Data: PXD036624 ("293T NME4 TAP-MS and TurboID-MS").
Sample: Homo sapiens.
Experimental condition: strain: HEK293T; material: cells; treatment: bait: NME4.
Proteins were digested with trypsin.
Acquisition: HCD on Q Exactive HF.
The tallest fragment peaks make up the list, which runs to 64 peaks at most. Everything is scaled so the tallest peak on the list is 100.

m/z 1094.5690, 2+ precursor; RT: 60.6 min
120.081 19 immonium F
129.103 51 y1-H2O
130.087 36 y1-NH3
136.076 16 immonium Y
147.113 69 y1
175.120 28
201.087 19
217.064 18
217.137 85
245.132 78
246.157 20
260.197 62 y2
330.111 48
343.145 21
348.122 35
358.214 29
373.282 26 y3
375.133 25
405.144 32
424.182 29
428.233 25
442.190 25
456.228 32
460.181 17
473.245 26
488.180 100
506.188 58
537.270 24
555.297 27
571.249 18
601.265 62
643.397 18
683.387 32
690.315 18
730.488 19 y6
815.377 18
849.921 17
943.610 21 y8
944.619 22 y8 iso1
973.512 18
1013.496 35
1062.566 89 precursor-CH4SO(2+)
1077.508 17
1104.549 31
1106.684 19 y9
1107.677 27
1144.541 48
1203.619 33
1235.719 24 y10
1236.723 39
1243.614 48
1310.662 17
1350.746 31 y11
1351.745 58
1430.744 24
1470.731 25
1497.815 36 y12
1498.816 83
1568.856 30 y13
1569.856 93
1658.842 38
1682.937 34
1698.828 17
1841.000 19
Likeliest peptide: [Carbamyl]-ASM[Oxidation]GTLAFDEYGRPFLIIK [low]